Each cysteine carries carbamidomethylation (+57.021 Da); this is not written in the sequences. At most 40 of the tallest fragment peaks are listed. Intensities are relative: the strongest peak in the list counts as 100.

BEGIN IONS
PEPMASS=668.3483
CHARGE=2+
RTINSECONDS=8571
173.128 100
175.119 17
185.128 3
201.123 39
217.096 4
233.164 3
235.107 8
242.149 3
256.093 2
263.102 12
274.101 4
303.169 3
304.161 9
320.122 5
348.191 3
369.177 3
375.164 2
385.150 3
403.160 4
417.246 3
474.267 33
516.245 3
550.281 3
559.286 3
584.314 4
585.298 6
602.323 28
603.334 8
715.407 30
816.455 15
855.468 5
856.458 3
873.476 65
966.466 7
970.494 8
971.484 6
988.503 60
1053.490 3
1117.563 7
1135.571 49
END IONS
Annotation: a2 (173.128), y1 (175.119), b2 (201.123), internal-FD-CO (235.107), internal-LQ (242.149), internal-DGT-H2O (256.093), internal-FD (263.102), internal-DGT (274.101), y2 (304.161), internal-FDG (320.122), b3 (348.191), y3 (417.246), y4 (474.267), y10-H2O++ (559.286), y5-H2O (584.314), y5-NH3 (585.298), y5 (602.323), y6 (715.407), y7 (816.455), y8-H2O (855.468), y8-NH3 (856.458), y8 (873.476), y9-H2O (970.494), y9-NH3 (971.484), y9 (988.503), y10-H2O (1117.563), y10 (1135.571)
Leading candidate: SLFDGTLQGIER, very high, 99%
PTMs: none
Theoretical neutral mass: 1334.6830 Da
Error: -0.7 ppm
Species: Pseudomonas aeruginosa
Neutral mass: 1334.682 Da

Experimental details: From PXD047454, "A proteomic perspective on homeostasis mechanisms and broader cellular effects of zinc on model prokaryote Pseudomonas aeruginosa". The sample is from Pseudomonas aeruginosa PAO1. Cell pellets lysed in HEPES/SDS, benzonase, DTT/iodoacetamide, magnetic bead (SP3-like) clean-up, trypsin digestion; C18 nanoLC 240-min gradient on Q Exactive, DDA top10 and DIA 24 m/z windows. Experimental condition: material: cells; medium: M9 minimal medium; time: 16 h (mid-log phase). Digestion of the proteins employed trypsin. MS used: Q Exactive.